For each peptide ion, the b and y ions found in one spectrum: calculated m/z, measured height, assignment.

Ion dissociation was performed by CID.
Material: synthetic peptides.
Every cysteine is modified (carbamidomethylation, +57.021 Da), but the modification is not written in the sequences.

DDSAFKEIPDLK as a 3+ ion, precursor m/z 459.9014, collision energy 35
[147.113,4%] [y1+]
[231.061,17%] [b2+]
[236.642,8%] [y4++]
[260.197,26%] [y2+]
[318.093,3%] [b3+]
[332.650,7%] [b6++]
[357.705,3%] [y6++]
[375.224,4%] [y3+]
[389.130,11%] [b4+]
[397.172,9%] [b7++]
[421.753,14%] [y7++]
[453.714,100%] [b8++]
[472.277,82%] [y4+]
[495.287,10%] [y8++]
[502.240,8%] [b9++]
[530.805,13%] [y9++]
[536.199,5%] [b5+]
[559.754,10%] [b10++]
[574.322,80%] [y10++]
[585.361,3%] [y5+]
[616.296,9%] [b11++]
[631.835,14%] [y11++]
[664.294,1%] [b6+]
[714.403,5%] [y6+]
[793.336,20%] [b7+]
[906.420,9%] [b8+]

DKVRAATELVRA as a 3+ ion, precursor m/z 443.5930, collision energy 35
[173.116,1%] [y3++]
[229.658,3%] [y4++]
[244.129,12%] [b2+]
[246.156,6%] [y2+]
[250.153,1%] [b4++]
[285.672,2%] [b5++]
[294.179,1%] [y5++]
[321.190,7%] [b6++]
[343.198,5%] [b3+]
[344.703,4%] [y6++]
[345.224,22%] [y3+]
[371.714,18%] [b7++]
[380.222,7%] [y7++]
[415.740,7%] [y8++]
[436.235,6%] [b8++]
[458.309,27%] [y4+]
[492.777,7%] [b9++]
[493.791,14%] [y9++]
[499.299,6%] [b4+]
[542.311,54%] [b10++]
[543.325,100%] [y10++]
[570.336,8%] [b5+]
[587.351,19%] [y5+]
[607.372,5%] [y11++]
[620.362,27%] [b11++]
[641.373,8%] [b6+]
[688.399,11%] [y6+]
[742.421,2%] [b7+]
[871.463,2%] [b8+]

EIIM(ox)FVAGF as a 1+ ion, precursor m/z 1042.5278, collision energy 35
[393.213,3%] [y4+]
[503.253,6%] [b4+]
[540.282,6%] [y5+]
[650.322,22%] [b5+]
[687.317,14%] [y6+]
[749.390,79%] [b6+]
[800.401,11%] [y7+]
[820.427,100%] [b7+]
[877.449,78%] [b8+]

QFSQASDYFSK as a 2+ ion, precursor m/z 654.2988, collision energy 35
[234.145,13%] [y2+]
[276.134,13%] [b2+]
[381.213,20%] [y3+]
[473.219,7%] [y8++]
[516.735,20%] [y9++]
[544.277,27%] [y4+]
[659.304,20%] [y5+]
[746.336,100%] [y6+]
[817.373,80%] [y7+]
[945.431,13%] [y8+]
[1032.463,47%] [y9+]

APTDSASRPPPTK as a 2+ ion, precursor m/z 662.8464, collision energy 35
[345.213,5%] [y3+]
[385.172,8%] [b4+]
[393.691,2%] [b8++]
[442.266,11%] [y4+]
[470.764,14%] [y9++]
[472.204,3%] [b5+]
[490.743,3%] [b10++]
[528.278,5%] [y10++]
[539.319,86%] [y5+]
[543.241,2%] [b6+]
[578.801,15%] [y11++]
[589.794,6%] [b12++]
[627.328,41%] [y12++]
[630.273,3%] [b7+]
[695.420,6%] [y6+]
[782.452,15%] [y7+]
[786.374,100%] [b8+]
[853.489,12%] [y8+]
[883.427,3%] [b9+]
[940.521,22%] [y9+]
[980.480,1%] [b10+]
[1055.548,8%] [y10+]
[1156.596,10%] [y11+]
[1178.580,5%] [b12+]

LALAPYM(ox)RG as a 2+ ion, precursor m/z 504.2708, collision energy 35
[185.128,10%] [b2+]
[298.213,20%] [b3+]
[320.150,19%] [y5++]
[355.668,5%] [y6++]
[369.250,35%] [b4+]
[379.176,2%] [y3+]
[412.210,38%] [y7++]
[447.729,4%] [y8++]
[466.302,12%] [b5+]
[466.755,9%] [b8++]
[542.239,6%] [y4+]
[629.366,2%] [b6+]
[639.292,100%] [y5+]
[710.329,33%] [y6+]
[823.413,10%] [y7+]
[894.450,1%] [y8+]

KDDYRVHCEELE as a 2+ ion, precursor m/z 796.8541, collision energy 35
[261.145,2%] [y2+]
[359.156,7%] [b3+]
[537.743,3%] [b8++]
[602.264,10%] [b9++]
[617.780,4%] [y9++]
[666.786,53%] [b10++]
[675.293,7%] [y10++]
[678.321,6%] [b5+]
[679.260,6%] [y5+]
[723.328,100%] [b11++]
[732.807,18%] [y11++]
[777.389,9%] [b6+]
[816.319,7%] [y6+]
[914.448,23%] [b7+]
[915.388,10%] [y7+]
[1071.489,3%] [y8+]
[1074.479,2%] [b8+]
[1203.521,5%] [b9+]
[1234.552,21%] [y9+]
[1332.564,2%] [b10+]
[1349.579,6%] [y10+]
[1464.606,3%] [y11+]